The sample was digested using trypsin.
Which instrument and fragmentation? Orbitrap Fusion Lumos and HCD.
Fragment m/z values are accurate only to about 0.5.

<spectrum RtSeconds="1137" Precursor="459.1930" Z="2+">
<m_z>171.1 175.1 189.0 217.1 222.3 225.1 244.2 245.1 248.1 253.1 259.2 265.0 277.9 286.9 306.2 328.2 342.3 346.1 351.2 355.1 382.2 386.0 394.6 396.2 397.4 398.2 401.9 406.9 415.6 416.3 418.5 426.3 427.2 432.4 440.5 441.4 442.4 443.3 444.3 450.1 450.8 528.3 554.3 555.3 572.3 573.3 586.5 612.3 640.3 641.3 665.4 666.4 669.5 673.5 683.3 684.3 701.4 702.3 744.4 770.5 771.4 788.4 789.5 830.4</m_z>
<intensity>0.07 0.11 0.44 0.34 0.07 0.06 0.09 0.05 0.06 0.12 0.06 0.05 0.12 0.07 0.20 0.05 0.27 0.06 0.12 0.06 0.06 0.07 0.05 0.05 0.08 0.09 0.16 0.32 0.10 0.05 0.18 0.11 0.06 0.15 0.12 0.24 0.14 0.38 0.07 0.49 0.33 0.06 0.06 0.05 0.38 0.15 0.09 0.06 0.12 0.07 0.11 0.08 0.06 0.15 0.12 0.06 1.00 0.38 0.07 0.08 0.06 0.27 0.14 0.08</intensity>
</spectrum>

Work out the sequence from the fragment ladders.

The 2+ precursor ion, m/z 459.1930, has neutral mass 916.371 Da.

y ions, from the C-terminus, starting at water plus a proton (19.018):
y1 175.1: +156.1 = R
y2 306.2: +131.1 = M
y3 443.3: +137.1 = H
y4 572.3: +129.0 = E
y5 701.4: +129.1 = E
y6 830.4: +129.0 = E
Taking the last y ion from MH+ leaves 87.0 = S

Reading from the N-terminal end, the b series starts at a proton (1.007):
b2 217.1: +216.1 = tentatively D + T, or E + S, order unknown
b3 346.1: +129.0 = E
b5 612.3: +266.2 = tentatively E + H, order unknown
The gap from the last b ion to the whole peptide (MH+, less water) is 287.1, which corresponds to tentatively M + R, or T + W, order unknown

The peptide in the match is SEEEHMR, at 916.371 Da by calculation.

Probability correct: 99%
Assignments:
  175.1 y1
  306.2 y2
  443.3 y3
  572.3 y4
  701.4 y5
  351.2 y5^2+
  830.4 y6
  217.1 b2
  346.1 b3
  612.3 b5
  426.3 y3-NH3
  554.3 y4-H2O
  683.3 y5-H2O
  328.2 b3-H2O
  189.0 a2
  450.1 prec-H2O^2+
  444.3 y3 iso1
  573.3 y4 iso1
  702.3 y5 iso1